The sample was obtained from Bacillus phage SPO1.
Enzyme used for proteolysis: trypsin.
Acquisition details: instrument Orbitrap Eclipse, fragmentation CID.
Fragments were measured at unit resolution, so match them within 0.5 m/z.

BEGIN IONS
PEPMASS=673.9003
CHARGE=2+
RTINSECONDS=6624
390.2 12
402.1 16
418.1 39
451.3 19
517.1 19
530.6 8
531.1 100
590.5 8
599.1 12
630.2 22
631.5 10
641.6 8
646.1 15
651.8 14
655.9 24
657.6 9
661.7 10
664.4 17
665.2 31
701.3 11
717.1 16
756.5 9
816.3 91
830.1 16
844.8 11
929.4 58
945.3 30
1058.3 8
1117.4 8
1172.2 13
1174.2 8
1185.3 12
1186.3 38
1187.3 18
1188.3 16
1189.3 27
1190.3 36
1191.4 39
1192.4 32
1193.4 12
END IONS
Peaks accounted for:
ion	m/z
a1	390.2
y3	402.1
b1	418.1
b2	517.1
y4	531.1
b3	630.2
y5	646.1
precursor-H2O²⁺	665.2
b4	701.3
y6	717.1
b5	816.3
y7	830.1
y8	929.4
b6	945.3
b7	1058.3
Likeliest peptide: [+304.2071]-IVLADEINR
Certainty: 99%
Modified residues: a TMTpro tag on the N-terminus | Elemental formula: C53[13C]7H104N14[15N]2O18 | Calculated mass: 1345.7890 Da | Precursor mass error: -2.2 ppm | Share of listed intensity explained: 54% | Bonds covered: 7 of 8 | Precursor neutral mass: 1345.786 Da | Peptide ends: one end was not made by the enzyme | Residues whose order the peaks leave open: N8-R9